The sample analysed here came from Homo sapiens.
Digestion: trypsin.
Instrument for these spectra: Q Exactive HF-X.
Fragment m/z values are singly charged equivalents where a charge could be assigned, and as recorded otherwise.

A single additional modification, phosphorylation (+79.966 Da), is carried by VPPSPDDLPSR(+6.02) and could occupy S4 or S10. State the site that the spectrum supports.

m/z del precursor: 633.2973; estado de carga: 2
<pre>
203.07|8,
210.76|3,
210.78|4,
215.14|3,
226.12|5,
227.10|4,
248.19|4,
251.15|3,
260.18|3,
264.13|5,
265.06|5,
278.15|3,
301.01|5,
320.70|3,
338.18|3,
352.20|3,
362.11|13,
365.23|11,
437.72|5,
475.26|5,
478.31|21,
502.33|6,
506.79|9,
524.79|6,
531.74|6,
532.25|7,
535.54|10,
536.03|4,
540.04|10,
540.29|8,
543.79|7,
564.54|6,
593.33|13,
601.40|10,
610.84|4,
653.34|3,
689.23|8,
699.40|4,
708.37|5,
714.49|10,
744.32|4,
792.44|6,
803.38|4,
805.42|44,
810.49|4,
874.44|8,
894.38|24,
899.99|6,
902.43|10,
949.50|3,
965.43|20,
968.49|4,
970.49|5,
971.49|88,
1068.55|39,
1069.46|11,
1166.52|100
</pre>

With the modification on S4 there is a fit to y(4) at 478.31, y(5) at 593.33 and y(7) at 805.42; with it on S10 there is not. VPPS(+79.97)PDDLPSR(+6.02), with S4 as the site.

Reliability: near certain
Assigned peaks:
y(3)	365.23
y(4)	478.31
y(5)	593.33
y(6)	708.37
y(7)	805.42
y(9)	1069.46
y(10)	1166.52
y(8)-H3PO4	874.44
y(8)-H3PO4²⁺	437.72
y(9)-H3PO4	971.49
y(10)-H3PO4	1068.55
b(8)-H3PO4	803.38
internal PS(+79.97)	265.06
internal PPS(+79.97)	362.11